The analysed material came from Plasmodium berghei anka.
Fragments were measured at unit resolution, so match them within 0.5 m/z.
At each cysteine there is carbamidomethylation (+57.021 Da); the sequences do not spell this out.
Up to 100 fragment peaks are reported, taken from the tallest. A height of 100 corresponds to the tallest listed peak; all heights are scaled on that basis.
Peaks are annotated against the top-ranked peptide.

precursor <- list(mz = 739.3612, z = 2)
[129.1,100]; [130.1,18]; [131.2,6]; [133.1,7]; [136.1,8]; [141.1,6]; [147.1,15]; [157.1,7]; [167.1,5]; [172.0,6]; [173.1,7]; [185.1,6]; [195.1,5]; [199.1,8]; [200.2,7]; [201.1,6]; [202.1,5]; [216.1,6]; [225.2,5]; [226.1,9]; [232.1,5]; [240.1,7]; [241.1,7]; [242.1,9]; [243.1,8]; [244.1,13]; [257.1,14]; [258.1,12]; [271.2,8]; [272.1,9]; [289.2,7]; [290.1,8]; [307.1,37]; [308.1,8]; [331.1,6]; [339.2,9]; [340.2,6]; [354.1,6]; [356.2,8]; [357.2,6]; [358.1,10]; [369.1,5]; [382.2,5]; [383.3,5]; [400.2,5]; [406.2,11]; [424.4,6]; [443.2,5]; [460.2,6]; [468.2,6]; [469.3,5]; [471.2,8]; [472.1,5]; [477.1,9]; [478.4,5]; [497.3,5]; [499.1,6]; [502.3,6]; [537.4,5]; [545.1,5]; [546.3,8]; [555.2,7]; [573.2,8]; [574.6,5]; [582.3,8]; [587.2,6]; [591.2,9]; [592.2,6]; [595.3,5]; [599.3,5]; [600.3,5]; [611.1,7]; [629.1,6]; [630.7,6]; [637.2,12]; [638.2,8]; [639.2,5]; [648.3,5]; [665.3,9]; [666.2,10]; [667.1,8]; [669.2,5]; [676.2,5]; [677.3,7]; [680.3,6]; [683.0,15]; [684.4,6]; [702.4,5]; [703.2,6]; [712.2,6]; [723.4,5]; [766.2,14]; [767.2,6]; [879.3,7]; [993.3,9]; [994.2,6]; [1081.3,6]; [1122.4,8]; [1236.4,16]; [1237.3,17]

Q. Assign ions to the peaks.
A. [(147.1, "y1 +K"), (307.1, "y2 +C"), (406.2, "y3 +V"), (477.1, "y4 +A"), (637.2, "y5 +C"), (766.2, "y6 +E"), (879.3, "y7 +I"), (993.3, "y8 +N"), (1122.4, "y9 +E"), (1236.4, "y10 +N"), (683.0, "y11(2+) +K"), (242.1, "b2 +IK"), (356.2, "b3 +N"), (599.3, "b5 +EN"), (129.1, "y1-H2O"), (289.2, "y2-H2O"), (290.1, "y2-NH3"), (460.2, "y4-NH3"), (225.2, "b2-NH3"), (339.2, "b3-NH3"), (468.2, "b4-NH3"), (582.3, "b5-NH3"), (684.4, "a6"), (767.2, "y6 13C"), (994.2, "y8 13C")]

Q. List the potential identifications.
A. IKNENIECAVCK, 0.99

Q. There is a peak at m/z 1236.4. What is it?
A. That peak, m/z 1236.4, is y10: the last 10 residues (NENIECAVCK), charge 1+.

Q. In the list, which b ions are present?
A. b2, b3 and b5.